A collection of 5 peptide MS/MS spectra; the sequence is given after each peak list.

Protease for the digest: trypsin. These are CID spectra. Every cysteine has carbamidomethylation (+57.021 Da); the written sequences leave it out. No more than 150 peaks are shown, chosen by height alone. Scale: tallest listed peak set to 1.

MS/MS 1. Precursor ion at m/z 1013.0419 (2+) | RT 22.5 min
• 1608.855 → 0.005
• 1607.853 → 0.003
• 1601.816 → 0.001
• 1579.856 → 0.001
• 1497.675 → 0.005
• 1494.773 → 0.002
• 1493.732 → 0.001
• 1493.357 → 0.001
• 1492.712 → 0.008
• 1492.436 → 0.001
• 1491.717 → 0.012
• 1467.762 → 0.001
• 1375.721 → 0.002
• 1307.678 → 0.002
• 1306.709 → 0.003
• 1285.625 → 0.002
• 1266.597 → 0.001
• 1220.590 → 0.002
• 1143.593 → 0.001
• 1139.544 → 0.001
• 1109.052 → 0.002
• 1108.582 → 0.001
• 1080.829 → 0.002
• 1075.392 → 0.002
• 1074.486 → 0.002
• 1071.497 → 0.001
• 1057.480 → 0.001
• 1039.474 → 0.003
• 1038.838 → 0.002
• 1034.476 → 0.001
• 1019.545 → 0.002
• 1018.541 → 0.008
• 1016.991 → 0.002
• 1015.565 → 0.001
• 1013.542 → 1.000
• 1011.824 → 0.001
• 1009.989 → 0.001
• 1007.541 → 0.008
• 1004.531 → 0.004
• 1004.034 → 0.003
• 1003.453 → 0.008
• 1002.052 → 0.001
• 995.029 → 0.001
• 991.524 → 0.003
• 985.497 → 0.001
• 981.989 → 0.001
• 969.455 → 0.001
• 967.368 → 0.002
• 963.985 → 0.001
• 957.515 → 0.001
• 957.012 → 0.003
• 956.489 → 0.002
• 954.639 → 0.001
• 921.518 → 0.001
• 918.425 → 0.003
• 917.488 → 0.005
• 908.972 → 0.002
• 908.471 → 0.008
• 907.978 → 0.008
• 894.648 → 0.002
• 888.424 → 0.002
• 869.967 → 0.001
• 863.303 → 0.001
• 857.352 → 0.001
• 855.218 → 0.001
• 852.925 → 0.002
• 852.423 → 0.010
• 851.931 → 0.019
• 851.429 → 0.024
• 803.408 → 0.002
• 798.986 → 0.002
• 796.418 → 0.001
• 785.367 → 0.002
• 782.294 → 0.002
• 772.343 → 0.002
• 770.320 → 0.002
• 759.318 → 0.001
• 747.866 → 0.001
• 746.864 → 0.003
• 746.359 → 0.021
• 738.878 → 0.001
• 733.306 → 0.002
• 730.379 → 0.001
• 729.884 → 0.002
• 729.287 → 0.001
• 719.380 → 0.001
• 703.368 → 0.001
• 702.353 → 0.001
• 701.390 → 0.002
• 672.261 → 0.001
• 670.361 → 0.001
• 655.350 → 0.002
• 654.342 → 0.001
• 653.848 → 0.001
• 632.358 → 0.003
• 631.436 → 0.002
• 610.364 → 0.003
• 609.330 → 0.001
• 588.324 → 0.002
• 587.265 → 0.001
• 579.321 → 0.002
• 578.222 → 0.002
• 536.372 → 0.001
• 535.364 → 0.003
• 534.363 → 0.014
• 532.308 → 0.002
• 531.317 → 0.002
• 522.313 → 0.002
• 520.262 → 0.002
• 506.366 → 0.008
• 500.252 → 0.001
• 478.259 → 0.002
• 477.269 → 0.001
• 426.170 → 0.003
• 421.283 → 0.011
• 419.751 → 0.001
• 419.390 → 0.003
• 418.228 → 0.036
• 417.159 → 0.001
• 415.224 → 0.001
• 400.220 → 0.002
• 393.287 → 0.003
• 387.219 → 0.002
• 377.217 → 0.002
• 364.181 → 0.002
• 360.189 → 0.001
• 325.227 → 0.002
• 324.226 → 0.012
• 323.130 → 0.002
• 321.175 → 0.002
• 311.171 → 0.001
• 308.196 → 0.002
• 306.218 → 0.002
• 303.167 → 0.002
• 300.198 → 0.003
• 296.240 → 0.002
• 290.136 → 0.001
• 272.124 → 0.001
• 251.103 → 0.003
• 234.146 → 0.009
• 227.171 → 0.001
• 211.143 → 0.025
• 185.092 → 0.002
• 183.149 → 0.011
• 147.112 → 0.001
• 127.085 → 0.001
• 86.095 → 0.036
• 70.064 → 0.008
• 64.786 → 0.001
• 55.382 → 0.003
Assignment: LPLPLPSSSDTPTSTLPSSK
Reliability: very high
Calculated monoisotopic mass: 2024.0678 Da
What each peak is: 70.064 imm P, 86.095 imm L/I, 147.112 y1, 183.149 a2, 185.092 int. PS, 211.143 b2, 234.146 y2, 272.124 int. PSS, 290.136 int. TST, 303.167 y3-H2O, 306.218 b3-H2O, 308.196 int. PLP, 321.175 y3, 324.226 b3, 325.227 b3 isotope, 393.287 a4, 400.220 y4-H2O, 418.228 y4, 421.283 b4, 506.366 a5, 531.317 y5, 534.363 b5, 535.364 b5 isotope, 536.372 b5 2nd isotope, 632.358 y6, 701.390 y7-H2O, 702.353 y7-NH3, 719.380 y7, 746.359 y15++, 746.864 y15++ isotope, 803.408 y8-NH3, 851.429 y17++, 851.931 y17++ isotope, 907.978 y18++, 917.488 y9, 956.489 y19++, 1004.034 prec-H2O++, 1004.531 prec-H2O++ isotope, 1007.541 b10, 1018.541 y10, 1019.545 y10 isotope, 1108.582 b11, 1220.590 y12, 1306.709 b13, 1375.721 b14-H2O, 1491.717 y15, 1492.712 y15 isotope, 1494.773 b15, 1579.856 a16, 1607.853 b16, 1608.855 b16 isotope

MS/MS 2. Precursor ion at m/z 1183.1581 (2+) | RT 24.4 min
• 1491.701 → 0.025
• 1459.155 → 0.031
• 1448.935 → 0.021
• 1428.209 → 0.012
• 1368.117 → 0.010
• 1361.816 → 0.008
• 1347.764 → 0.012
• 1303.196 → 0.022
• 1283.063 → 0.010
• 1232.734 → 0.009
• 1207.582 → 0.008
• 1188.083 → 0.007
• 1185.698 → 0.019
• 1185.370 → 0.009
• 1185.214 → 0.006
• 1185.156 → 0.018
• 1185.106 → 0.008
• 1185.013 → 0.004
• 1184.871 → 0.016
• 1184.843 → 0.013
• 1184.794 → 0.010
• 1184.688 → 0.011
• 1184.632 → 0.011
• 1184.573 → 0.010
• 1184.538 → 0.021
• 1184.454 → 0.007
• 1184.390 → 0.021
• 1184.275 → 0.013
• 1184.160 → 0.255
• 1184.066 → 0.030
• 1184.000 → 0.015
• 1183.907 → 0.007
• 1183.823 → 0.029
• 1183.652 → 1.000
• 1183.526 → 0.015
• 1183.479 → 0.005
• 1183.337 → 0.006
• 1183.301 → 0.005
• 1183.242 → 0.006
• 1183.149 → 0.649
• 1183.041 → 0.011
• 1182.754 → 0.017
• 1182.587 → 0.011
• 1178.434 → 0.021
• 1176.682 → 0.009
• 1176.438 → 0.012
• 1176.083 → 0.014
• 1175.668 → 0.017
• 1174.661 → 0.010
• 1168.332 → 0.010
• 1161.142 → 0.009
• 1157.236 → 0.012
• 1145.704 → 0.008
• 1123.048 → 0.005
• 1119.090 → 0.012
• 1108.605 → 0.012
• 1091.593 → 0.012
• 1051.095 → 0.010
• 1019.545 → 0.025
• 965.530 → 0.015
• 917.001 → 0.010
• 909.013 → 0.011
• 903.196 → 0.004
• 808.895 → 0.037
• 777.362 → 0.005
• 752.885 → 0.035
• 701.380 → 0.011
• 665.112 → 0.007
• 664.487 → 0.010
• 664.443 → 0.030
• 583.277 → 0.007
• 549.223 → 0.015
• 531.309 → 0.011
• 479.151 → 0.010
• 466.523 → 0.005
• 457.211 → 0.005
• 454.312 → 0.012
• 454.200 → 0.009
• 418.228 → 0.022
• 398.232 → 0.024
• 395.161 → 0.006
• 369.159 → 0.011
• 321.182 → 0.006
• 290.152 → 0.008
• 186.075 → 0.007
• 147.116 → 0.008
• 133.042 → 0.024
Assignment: AIRLPLPLPSSSDTPTSTLPSSK
Reliability: high
Calculated monoisotopic mass: 2364.2900 Da
What each peak is: 321.182 y3, 418.228 y4, 454.312 b4, 531.309 y5, 664.443 b6, 701.380 y7-H2O, 965.530 b19-H2O++, 1145.704 b11, 1174.661 prec-NH3++, 1183.149 prec++, 1232.734 b12, 1347.764 b13, 1491.701 y15

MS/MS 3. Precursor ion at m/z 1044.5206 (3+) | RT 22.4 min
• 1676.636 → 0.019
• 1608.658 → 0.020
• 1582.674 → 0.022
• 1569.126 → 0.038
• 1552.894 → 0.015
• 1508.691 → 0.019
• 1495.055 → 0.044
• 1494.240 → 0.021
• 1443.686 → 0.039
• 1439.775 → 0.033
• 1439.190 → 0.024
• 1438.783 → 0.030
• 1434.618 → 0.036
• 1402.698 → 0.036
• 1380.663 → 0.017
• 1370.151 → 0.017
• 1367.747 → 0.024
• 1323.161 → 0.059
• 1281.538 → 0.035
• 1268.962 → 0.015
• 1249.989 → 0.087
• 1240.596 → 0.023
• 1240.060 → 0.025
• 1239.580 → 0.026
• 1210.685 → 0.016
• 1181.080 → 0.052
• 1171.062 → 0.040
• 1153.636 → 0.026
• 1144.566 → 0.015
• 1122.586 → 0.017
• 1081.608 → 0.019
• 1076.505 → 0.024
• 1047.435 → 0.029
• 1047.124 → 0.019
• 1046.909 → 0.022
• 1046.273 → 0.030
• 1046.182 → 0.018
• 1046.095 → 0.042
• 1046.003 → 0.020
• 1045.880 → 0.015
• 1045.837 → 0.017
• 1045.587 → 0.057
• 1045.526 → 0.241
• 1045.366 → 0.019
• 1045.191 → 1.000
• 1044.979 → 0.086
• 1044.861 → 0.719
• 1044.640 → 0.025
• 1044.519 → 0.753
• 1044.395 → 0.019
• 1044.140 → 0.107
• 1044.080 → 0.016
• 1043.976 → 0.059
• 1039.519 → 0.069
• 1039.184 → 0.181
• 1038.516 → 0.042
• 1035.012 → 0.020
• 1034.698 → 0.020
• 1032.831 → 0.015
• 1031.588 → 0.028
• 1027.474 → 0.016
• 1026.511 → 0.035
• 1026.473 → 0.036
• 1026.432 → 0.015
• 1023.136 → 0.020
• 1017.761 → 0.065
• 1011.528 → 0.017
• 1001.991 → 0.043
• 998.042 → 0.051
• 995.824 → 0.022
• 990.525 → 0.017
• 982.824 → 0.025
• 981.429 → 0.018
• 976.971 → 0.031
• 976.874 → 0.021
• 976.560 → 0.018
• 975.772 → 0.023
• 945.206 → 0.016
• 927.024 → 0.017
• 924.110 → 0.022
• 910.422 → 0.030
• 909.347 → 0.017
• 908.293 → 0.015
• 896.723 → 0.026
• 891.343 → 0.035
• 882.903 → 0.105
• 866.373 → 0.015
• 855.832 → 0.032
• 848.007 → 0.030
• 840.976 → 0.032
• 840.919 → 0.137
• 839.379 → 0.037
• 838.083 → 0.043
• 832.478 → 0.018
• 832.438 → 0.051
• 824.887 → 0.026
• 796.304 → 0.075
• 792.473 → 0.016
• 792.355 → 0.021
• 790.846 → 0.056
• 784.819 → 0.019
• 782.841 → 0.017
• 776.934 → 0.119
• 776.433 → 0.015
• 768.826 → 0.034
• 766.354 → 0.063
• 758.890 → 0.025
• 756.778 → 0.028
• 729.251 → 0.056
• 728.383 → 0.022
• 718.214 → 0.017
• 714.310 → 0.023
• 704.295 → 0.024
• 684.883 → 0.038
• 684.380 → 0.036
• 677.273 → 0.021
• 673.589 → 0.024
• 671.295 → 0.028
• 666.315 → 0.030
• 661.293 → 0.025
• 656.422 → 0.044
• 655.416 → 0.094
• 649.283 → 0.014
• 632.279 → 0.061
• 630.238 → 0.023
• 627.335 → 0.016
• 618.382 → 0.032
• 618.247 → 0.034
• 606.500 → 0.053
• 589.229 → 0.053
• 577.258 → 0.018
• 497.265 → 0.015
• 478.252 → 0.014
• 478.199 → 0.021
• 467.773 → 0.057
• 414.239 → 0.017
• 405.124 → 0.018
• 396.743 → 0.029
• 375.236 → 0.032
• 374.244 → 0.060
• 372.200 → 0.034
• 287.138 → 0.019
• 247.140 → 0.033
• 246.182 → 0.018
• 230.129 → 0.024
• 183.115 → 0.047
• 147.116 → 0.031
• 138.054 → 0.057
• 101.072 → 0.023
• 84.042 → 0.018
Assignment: WGKDCQDYQVATQIATGQFAAHPAIQVK
Reliability: high
Calculated monoisotopic mass: 3130.5295 Da
What each peak is: 101.072 imm Q, 147.116 y1, 246.182 y2, 287.138 int. TGQ, 372.200 b3, 374.244 y3, 396.743 y7++, 414.239 int. ATQI, 467.773 y9++, 630.238 b5-NH3, 655.416 y6, 656.422 y6 isotope, 684.380 y13++, 684.883 y13++ isotope, 776.433 y15++, 790.846 b13++, 792.473 y7, 882.903 b15++, 1038.516 prec-H2O+++, 1044.519 prec+++, 1044.861 prec+++ isotope, 1045.191 prec+++ 2nd isotope, 1045.526 prec+++ 3rd isotope, 1081.608 y10, 1323.161 y24++, 1367.747 y13, 1380.663 y25++, 1434.618 b12-H2O, 1438.783 y14, 1439.775 y14 isotope, 1443.686 b26++

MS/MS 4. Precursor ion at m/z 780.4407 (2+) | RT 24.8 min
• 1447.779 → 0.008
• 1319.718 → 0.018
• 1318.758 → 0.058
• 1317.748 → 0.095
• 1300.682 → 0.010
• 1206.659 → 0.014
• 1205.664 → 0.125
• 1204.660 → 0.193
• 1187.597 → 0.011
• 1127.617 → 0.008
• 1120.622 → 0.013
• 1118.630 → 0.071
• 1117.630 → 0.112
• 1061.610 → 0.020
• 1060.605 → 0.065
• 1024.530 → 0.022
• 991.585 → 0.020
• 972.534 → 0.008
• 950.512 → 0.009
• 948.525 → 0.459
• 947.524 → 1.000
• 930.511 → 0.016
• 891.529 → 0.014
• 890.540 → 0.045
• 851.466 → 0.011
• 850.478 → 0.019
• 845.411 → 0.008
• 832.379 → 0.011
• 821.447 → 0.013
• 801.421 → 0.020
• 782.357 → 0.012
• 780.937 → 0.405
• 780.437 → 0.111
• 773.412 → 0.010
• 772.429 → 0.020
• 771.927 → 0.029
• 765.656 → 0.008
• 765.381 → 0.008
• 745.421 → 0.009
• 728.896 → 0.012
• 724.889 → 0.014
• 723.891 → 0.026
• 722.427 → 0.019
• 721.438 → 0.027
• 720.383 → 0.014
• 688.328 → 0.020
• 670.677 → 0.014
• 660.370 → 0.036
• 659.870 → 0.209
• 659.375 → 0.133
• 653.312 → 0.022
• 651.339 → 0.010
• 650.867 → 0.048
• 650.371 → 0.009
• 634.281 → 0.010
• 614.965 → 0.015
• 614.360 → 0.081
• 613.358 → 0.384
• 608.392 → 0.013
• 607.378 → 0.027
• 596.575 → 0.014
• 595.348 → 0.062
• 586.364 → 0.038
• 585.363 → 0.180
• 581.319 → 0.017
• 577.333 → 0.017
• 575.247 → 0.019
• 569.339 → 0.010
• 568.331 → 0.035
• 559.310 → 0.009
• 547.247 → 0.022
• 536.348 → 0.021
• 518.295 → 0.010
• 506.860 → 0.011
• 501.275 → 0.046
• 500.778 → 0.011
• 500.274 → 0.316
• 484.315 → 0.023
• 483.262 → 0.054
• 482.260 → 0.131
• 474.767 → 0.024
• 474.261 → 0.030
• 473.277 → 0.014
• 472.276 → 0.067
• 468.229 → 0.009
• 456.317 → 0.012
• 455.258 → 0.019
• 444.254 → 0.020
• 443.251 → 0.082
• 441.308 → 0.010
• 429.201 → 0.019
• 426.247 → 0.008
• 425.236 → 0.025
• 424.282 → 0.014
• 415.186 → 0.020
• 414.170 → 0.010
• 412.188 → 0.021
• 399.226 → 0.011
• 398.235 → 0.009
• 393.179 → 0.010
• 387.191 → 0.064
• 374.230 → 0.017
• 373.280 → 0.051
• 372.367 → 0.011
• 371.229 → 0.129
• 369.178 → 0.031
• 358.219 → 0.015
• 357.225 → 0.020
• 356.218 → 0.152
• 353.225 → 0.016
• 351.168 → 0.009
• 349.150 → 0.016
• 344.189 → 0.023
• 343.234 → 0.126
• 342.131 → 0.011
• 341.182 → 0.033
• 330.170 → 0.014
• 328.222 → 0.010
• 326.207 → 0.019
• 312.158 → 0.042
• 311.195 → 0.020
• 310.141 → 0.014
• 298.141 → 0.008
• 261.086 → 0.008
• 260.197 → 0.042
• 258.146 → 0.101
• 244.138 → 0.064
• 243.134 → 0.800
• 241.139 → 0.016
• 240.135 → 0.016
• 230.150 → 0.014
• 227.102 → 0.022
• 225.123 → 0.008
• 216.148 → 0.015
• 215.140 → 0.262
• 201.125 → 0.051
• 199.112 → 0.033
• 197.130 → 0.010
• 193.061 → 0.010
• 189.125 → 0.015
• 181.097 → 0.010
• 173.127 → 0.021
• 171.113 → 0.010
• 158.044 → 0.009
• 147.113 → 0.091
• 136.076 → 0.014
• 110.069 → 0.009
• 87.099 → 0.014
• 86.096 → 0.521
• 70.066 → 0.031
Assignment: LEISGLPENAYLLK
Reliability: very high
Calculated monoisotopic mass: 1558.8607 Da
What each peak is: 70.066 imm P, 86.096 imm L/I, 87.099 imm L/I isotope, 136.076 imm Y, 147.113 y1, 171.113 int. GL, 173.127 int. IS-CO, 201.125 int. IS, 215.140 a2, 225.123 b2-H2O, 227.102 int. PE, 240.135 int. ISG-H2O, 243.134 b2, 244.138 b2 isotope, 258.146 int. ISG, 260.197 y2, 328.222 a3, 349.150 int. NAY, 356.218 b3, 357.225 b3 isotope, 371.229 int. ISGL, 373.280 y3, 387.191 int. EISG, 425.236 b4-H2O, 443.251 b4, 444.254 b4 isotope, 472.276 a5, 473.277 a5 isotope, 474.261 y8++, 474.767 y8++ isotope, 482.260 b5-H2O, 483.262 b5-H2O isotope, 500.274 b5, 501.275 b5 isotope, 536.348 y4, 559.310 y10++, 575.247 int. PENAY, 585.363 a6, 586.364 a6 isotope, 595.348 b6-H2O, 607.378 y5, 613.358 b6, 614.360 b6 isotope, 650.371 y12-H2O++, 650.867 y12-NH3++, 659.375 y12++, 688.328 int. PENAYL, 723.891 y13++, 771.927 prec-NH3++, 772.429 prec-NH3++ isotope, 780.437 prec++, 821.447 b8-H2O, 850.478 y7, 947.524 y8, 948.525 y8 isotope, 1024.530 b10, 1060.605 y9, 1061.610 y9 isotope, 1117.630 y10, 1118.630 y10 isotope, 1187.597 b11, 1204.660 y11, 1205.664 y11 isotope, 1206.659 y11 2nd isotope, 1300.682 b12, 1317.748 y12, 1318.758 y12 isotope

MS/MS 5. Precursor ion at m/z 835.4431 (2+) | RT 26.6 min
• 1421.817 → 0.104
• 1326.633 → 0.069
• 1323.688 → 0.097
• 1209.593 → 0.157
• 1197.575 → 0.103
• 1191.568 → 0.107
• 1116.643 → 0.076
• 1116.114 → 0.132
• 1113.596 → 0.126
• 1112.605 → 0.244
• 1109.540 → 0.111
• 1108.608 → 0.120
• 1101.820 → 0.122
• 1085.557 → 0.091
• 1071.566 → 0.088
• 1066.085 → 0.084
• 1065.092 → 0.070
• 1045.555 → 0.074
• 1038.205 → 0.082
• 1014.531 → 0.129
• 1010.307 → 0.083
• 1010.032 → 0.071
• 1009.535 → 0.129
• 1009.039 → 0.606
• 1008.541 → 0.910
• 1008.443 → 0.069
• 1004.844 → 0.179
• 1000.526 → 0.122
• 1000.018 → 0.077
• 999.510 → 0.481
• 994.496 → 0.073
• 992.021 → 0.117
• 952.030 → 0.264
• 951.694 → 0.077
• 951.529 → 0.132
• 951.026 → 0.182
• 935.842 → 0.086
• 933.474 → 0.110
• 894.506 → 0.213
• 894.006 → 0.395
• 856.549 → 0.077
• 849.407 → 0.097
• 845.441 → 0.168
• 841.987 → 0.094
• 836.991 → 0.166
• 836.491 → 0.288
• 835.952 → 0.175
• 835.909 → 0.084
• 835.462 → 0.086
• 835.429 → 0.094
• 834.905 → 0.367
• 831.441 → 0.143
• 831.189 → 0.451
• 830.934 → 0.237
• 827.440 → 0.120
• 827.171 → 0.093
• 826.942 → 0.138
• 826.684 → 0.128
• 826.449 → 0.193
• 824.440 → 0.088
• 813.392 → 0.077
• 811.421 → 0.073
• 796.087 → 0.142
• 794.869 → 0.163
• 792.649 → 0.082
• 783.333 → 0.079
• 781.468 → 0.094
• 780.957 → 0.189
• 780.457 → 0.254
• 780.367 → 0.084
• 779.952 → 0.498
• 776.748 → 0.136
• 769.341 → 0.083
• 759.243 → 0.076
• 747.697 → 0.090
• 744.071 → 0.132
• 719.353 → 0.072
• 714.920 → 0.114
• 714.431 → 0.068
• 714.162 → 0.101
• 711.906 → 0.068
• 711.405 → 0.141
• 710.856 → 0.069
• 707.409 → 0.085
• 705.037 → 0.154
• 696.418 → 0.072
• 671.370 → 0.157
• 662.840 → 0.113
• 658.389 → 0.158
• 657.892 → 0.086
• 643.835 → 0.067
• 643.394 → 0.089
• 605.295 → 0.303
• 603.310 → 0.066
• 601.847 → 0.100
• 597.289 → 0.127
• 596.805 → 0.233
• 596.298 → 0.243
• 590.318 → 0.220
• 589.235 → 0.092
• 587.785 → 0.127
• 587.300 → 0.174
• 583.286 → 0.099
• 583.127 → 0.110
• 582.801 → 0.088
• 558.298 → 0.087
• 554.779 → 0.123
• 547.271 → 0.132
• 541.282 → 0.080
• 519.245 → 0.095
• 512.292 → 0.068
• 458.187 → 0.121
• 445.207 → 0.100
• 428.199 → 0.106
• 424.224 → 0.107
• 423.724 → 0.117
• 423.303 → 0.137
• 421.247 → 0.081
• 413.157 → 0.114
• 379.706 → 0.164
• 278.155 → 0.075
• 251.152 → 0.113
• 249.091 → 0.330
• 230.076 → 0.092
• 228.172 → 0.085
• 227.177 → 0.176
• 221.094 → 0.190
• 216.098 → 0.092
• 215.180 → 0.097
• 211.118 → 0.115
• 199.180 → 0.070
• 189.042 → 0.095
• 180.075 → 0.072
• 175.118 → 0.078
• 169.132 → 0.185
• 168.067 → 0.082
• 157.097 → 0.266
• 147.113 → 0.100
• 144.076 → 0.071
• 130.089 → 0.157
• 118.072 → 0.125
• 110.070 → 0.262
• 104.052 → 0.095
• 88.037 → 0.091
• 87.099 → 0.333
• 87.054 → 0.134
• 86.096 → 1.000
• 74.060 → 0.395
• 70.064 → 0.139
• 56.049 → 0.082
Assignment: M(+15.99)TPVLLPEAVPDIMK
Reliability: high
Calculated monoisotopic mass: 1668.8831 Da
What each peak is: 70.064 imm P, 74.060 imm T, 86.096 imm L/I, 104.052 imm M, 147.113 y1, 221.094 a2, 249.091 b2, 278.155 y2, 445.207 b4, 558.298 b5, 603.310 y5, 671.370 b6, 711.405 y13++, 711.906 y13++ isotope, 826.449 prec-H2O++, 999.510 y9, 1112.605 y10, 1421.817 y13